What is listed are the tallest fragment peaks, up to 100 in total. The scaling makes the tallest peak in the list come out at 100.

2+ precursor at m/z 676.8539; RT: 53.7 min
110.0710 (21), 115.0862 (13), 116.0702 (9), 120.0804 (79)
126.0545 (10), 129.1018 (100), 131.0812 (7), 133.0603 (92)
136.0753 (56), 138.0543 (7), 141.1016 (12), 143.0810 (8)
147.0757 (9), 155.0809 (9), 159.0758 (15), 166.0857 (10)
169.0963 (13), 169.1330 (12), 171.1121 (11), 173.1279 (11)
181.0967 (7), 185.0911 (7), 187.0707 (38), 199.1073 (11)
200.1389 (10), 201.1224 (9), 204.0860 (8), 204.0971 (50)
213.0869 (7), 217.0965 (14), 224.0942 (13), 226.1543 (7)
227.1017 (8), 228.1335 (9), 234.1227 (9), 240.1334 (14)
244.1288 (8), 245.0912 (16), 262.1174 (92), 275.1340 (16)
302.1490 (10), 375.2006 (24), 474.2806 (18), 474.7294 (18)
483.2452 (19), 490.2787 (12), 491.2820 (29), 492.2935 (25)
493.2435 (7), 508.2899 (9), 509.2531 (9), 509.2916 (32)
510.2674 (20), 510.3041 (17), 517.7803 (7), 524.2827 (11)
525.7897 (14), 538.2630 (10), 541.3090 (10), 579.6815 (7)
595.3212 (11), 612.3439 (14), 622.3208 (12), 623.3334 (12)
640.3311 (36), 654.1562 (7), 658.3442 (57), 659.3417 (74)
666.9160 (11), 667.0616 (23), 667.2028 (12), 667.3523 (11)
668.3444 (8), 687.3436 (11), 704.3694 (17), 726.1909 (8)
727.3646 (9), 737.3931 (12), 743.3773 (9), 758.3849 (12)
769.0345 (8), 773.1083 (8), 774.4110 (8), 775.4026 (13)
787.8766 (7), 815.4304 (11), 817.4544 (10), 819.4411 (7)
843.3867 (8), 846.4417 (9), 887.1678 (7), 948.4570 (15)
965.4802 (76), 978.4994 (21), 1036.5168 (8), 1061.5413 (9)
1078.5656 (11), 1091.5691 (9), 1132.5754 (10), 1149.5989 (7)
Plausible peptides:
1. FNIYKANNIAAN, near certain
Molecular formula: C61H93N17O18
Monoisotopic mass: 1351.6884 Da
Error: +3.5 ppm
Explained intensity: 43%
Cleavages seen: 9 of 11
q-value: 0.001
Ion assignments:
115.0862  int(AA-CO)
120.0804  imm F
133.0603  y1
136.0753  imm Y
143.0810  int(AA)
187.0707  y2-NH3
200.1389  int(KA)
204.0971  y2
228.1335  int(NI)
234.1227  a2
245.0912  b2-NH3
262.1174  b2
275.1340  y3
375.2006  b3
474.7294  b8-NH3 2+
483.2452  b8 2+
510.2674  a4
538.2630  b4
687.3436  y7
737.3931  b6
815.4304  y8
948.4570  b8-NH3
965.4802  b8
978.4994  y9
1061.5413  b9-NH3
1078.5656  b9
1091.5691  y10
1132.5754  b10-NH3
1149.5989  b10

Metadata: Species sampled: Homo sapiens. Experimental condition: material: tumor tissue; clinical group: clear cell renal cell carcinoma; extract: HLA class II peptides (Tü39 and L243 immunoprecipitation). No protease was added before measurement. The spectra come from LTQ Orbitrap, and fragmentation was by HCD.